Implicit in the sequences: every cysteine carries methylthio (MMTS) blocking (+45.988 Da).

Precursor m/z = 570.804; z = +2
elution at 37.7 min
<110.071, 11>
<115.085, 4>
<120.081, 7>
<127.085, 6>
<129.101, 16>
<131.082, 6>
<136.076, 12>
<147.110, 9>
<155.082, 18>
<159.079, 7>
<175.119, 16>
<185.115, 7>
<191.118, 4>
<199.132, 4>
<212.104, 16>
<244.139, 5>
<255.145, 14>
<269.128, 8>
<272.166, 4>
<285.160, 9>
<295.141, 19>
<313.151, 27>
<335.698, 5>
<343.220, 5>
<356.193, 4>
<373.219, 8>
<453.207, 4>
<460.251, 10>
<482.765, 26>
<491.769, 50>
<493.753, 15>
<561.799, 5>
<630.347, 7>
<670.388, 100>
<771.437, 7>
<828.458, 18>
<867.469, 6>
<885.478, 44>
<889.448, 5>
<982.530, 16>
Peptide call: GTPGGTPLSPTR - 0.99
Modified residues: none
Matched intensity: 73%
Bond coverage: 8 of 11
Protein match: Lamin-B2 (LMNB2, P14732)
Position in protein: 8-19
Measured neutral mass: 1139.593 Da
Assignments:
127.09: internal-PG-CO
131.08: a2
155.08: internal-PG
175.12: y1
212.10: internal-PGG
295.14: b4-H2O
313.15: b4
335.70: y6 2+
356.19: y3-NH3
373.22: y3
453.21: b6-H2O
460.25: y4
482.77: y10-H2O 2+
491.77: y10 2+
561.80: parent-H2O 2+
670.39: y6
771.44: y7
828.46: y8
867.47: y9-H2O
885.48: y9
982.53: y10

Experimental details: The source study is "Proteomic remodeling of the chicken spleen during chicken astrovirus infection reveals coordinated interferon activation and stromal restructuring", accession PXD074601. Sample source (organism): Gallus gallus. Recorded for this sample: strain: specific-pathogen-free White Leghorn; material: spleen; time: 4 days post-infection. Cleaved with trypsin. Data were collected on Q Exactive.